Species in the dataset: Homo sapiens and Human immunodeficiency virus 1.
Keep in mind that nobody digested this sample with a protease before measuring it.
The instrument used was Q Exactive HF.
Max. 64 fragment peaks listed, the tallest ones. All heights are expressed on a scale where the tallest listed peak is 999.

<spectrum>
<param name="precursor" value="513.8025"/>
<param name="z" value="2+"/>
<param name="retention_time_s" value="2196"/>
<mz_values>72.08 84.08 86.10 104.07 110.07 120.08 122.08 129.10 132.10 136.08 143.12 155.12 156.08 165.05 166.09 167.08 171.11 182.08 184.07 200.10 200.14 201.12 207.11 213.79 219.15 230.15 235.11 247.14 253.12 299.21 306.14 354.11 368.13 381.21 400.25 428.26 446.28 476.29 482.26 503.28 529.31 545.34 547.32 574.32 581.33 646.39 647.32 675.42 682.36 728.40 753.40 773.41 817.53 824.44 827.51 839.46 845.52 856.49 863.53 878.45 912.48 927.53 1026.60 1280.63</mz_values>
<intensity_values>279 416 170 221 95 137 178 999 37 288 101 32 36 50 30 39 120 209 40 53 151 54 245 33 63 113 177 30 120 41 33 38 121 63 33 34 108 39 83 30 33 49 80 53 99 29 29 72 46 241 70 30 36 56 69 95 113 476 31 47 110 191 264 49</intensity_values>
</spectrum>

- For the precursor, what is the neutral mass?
  1025.590 Da, i.e. (m/z − 1.00728) × 2.

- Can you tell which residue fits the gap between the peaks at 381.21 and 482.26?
  Peak-to-peak difference 101.05; matches threonine (T), residue mass 101.05.

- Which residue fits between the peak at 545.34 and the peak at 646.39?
  Subtraction gives 101.05, which matches the residue mass of threonine (T) (101.05).

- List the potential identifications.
  VAKFVTKAY, confident

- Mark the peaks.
  y7: 856.49
imm K-NH3: 84.08
imm Y: 136.08
imm V: 72.08
parent: 1026.60
y6: 728.40
y1: 182.08
y8: 927.53
y2-H2O: 235.11
imm F: 120.08
b2: 171.11
y2: 253.12
b8: 845.52
b4: 446.28
a2: 143.12
y5: 581.33
y7-NH3: 839.46
y4: 482.26
b8-H2O: 827.51
y3: 381.21
b5: 545.34
b3: 299.21
internal KFVT: 476.29
a8: 817.53
b4-H2O: 428.26
internal VTKA: 400.25
b6: 646.39

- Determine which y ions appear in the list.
  y1, y2, y3, y4, y5, y6, y7 and y8.

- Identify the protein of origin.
  Death-inducer obliterator 1 (DIDO1, Q9BTC0, Homo sapiens), residues 1066 to 1074; the same sequence is also encoded elsewhere (other genes: 1).